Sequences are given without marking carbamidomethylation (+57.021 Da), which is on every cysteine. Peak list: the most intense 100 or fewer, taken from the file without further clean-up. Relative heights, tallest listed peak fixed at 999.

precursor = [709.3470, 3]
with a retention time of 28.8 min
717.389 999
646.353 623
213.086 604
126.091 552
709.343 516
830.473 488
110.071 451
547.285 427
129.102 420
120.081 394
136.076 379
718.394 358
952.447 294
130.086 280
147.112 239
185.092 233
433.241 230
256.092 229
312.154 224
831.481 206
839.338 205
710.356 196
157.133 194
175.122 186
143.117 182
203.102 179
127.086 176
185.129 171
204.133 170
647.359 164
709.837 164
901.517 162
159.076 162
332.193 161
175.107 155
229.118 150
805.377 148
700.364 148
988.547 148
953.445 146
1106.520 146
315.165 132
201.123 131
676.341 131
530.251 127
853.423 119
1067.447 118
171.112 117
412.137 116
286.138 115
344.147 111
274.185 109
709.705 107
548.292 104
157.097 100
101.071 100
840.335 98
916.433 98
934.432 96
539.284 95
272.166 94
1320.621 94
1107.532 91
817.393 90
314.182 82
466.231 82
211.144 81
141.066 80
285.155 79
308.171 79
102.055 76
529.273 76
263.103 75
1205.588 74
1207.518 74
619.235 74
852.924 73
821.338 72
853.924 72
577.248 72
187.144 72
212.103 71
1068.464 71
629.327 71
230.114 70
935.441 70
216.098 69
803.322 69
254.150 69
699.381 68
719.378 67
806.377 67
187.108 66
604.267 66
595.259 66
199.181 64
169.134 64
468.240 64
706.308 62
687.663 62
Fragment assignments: immonium Q 101.07, immonium F 120.08, y1-18 129.10, y1-17 130.09, int. TG-18 141.07, int. AV-28 143.12, y1 147.11, int. AI-28 157.13, int. TG 159.08, int. AV 171.11, a2 175.11, b2-18 185.09, int. AI 185.13, y2-17 187.11, int. DL-28 201.12, b2 203.10, y2 204.13, int. TQ-18 212.10, int. NT 216.10, int. DL 229.12, int. TQ 230.11, int. DF 263.10, int. AVN 285.16, b3-18 286.14, y3-18 314.18, y3-17 315.17, y3 332.19, int. DLD 344.15, y4 433.24, y5-18 529.27, y5-17 530.25, y5 547.29, y5 iso1 548.29, b6 577.25, y6-17 629.33, y6 646.35, y6 iso1 647.36, y7-18 699.38, y7-17 700.36, b7-18 706.31, precursor^3+ 709.34, y7 717.39, y7 iso1 718.39, b8-18 821.34, y8 830.47, y8 iso1 831.48, b8 839.34, b8 iso1 840.34, y9 901.52, y10 988.55, b10 1067.45, b12-18 1207.52
Leading candidate: TTTGTDFDLDASAIAVNTQGK
Confidence: 99%
Mods: none; Elemental formula: C89H144N24O36; Calculated mass: 2125.0175 Da; Precursor error: +0.8 ppm; Order not shown by the fragments: T3-D6, F7-D8, L9-D10

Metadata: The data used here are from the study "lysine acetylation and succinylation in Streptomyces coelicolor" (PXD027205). Origin (species): Streptomyces coelicolor. Proteolysis was carried out with trypsin. Instrument used: Q Exactive HF-X. Fragmentation used: HCD.